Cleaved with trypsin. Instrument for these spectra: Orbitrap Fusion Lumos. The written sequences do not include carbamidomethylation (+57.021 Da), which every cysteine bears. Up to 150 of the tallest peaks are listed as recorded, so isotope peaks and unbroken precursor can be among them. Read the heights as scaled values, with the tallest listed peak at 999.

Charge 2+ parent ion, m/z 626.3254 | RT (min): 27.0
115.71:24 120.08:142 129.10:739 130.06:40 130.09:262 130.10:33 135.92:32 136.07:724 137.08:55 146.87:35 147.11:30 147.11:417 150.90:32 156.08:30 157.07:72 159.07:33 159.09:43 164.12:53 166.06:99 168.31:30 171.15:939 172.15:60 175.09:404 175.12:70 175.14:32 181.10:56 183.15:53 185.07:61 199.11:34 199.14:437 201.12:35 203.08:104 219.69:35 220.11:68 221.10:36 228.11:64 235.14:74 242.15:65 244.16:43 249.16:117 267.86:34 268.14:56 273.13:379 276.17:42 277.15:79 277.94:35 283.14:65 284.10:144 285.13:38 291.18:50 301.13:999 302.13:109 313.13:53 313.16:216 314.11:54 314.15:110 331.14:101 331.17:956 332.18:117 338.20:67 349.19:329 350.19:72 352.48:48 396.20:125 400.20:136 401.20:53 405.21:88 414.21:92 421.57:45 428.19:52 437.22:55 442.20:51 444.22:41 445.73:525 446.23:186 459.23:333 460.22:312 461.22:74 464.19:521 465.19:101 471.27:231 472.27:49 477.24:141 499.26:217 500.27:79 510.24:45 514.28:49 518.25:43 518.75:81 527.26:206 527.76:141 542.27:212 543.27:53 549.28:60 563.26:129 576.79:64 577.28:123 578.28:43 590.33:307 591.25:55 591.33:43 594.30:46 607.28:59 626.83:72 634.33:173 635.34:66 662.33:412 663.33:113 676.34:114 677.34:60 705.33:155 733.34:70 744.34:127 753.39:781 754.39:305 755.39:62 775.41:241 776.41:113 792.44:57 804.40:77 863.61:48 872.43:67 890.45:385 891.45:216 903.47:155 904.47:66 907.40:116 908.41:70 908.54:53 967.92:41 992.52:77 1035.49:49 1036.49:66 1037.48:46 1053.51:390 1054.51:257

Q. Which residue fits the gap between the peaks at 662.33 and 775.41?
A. With a residue mass of 113.08, leucine or isoleucine (L/I) matches the gap of 113.08.

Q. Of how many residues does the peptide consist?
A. 9 amino acid residues.

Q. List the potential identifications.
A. VVYHYIQW[+15.9949]K
Confidence: 90%
Alternative assignments: none in contention

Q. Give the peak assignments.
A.
301.13: internal YH
331.17: y2-H2O
171.15: a2
753.39: y5
129.10: y1-H2O
136.07: Imm-Y
445.73: y6^2
464.19: internal YHY
199.14: b2
147.11: y1
662.33: b5
1053.51: y7
890.45: y6
273.13: internal YH-CO
459.23: y3-H2O
349.19: y2
460.22: y3-NH3
590.33: y4
754.39: y5 isotope
130.09: y1-NH3
1054.51: y7 isotope
775.41: b6
471.27: a4
499.26: b4
891.45: y6 isotope
542.27: internal HYIQ
527.26: y7^2
446.23: y6^2 isotope
634.33: a5
903.47: b7
477.24: y3
527.76: y7^2 isotope
400.20: internal VYH
563.26: internal VYHY
577.28: internal YHYI
249.16: internal YI-CO
332.18: y2-H2O isotope
663.33: b5 isotope
776.41: b6 isotope
302.13: internal YH isotope
465.19: internal YHY isotope
331.14: internal QW[+15.9949]
414.21: internal HYI
405.21: internal YIQ
518.75: y7-NH3^2
277.15: internal YI
500.27: b4 isotope
461.22: y3-NH3 isotope
350.19: y2 isotope
635.34: a5 isotope
904.47: b7 isotope
1036.49: y7-NH3
242.15: internal IQ
576.79: y8^2
755.39: y5 2nd isotope
172.15: a2 isotope
137.08: Imm-Y isotope
401.20: internal VYH isotope
543.27: internal HYIQ isotope
472.27: a4 isotope
591.33: y4 isotope
159.09: Imm-W
444.22: internal IQW[+15.9949]
130.10: y1-H2O isotope

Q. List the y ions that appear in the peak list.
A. y1, y2, y3, y4, y5, y6, y7 and y8.

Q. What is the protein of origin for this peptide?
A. Candidate deacetylase Carbohydrate esterase family 14 (Fjoh_4717, A5FAR1), residues 147 to 155.